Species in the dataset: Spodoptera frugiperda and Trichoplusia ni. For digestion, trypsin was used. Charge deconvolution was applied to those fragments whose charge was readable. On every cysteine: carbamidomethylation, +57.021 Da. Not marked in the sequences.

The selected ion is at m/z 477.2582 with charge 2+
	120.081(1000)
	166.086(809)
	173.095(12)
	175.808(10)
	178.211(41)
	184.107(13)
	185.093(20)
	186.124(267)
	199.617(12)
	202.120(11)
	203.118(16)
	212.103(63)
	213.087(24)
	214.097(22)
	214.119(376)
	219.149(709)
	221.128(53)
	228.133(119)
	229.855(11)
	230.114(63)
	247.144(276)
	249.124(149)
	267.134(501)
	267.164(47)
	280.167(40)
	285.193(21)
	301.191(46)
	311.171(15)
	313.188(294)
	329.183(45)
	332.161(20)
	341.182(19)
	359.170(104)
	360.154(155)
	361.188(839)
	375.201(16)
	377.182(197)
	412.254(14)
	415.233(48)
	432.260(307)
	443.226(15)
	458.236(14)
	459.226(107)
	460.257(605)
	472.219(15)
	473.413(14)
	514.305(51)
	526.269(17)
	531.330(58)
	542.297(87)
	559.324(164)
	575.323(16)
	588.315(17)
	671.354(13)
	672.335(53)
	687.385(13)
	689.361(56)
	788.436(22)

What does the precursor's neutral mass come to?
Applying (m/z − 1.00728) × 2 yields 952.502 Da.

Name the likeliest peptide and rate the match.
FVNVVQTF
Chance of being right: 99%

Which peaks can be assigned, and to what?
  120.081 imm F
  166.086 y1
  186.124 internal VN-CO
  202.120 internal QT-CO
  212.103 internal QT-H2O
  214.119 internal VN
  219.149 a2
  228.133 internal VQ
  230.114 internal QT
  247.144 b2
  249.124 y2-H2O
  267.134 y2
  311.171 internal VQT-H2O
  313.188 internal VNV
  329.183 internal VQT
  361.188 b3
  377.182 y3-H2O
  412.254 internal VNVV
  432.260 a4
  443.226 b4-NH3
  460.257 b4
  531.330 a5
  542.297 b5-NH3
  559.324 b5
  575.323 y5-H2O
  687.385 b6
  689.361 y6-H2O
  788.436 b7

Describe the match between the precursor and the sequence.
Theory gives m/z 477.2582; the error is then 0.0 ppm.

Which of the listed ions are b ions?
b2, b3, b4, b5, b6 and b7.

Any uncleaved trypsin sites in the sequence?
Missed cleavages: none.

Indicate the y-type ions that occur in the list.
y1 and y2.